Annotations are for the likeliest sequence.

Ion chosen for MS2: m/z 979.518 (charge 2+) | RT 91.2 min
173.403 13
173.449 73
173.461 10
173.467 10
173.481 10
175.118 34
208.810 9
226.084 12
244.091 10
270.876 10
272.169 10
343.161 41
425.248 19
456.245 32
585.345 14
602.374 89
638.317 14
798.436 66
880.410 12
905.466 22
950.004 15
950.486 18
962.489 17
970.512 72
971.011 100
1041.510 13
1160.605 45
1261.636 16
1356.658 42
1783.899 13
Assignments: y1 +R at 175.12; y5 at 602.37; y10 at 1160.61; y11^2+ +D at 638.32; b2 +[Acetyl]-SN at 244.09; b3 +V at 343.16; b4 +I at 456.25; b7 +VKD at 798.44; b9 +NE at 1041.51; b12 +SLD at 1356.66; b16 at 1783.90; y5-NH3 at 585.35; b2-H2O at 226.08; prec-H2O^2+ at 970.51; prec-NH3^2+ at 971.01
Candidate peptides:
  [Acetyl]-SNVIVKDNESLDSALRR: firm
Mods: acetylation on the N-terminus
Chemical formula: C81H140N26O30
Monoisotopic mass: 1957.0229 Da
Cleavages seen: 8 of 16
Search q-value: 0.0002
From protein: Small ribosomal subunit protein bS21 (rpsU, A0AA41K786)
Location: 2-18
Species: Enterocloster citroniae
Order taken from the database: S1-N2, V5-K6, N8-E9, S10-D12, S13-R16

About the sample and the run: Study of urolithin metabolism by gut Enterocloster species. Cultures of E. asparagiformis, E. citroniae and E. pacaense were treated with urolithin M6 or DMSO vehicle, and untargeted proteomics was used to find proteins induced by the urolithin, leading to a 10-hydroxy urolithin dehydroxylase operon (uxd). The sample: material: cell lysate; treatment: vehicle (DMSO); time: 4 h. The proteins underwent trypsin digestion. Instrument = Orbitrap Fusion.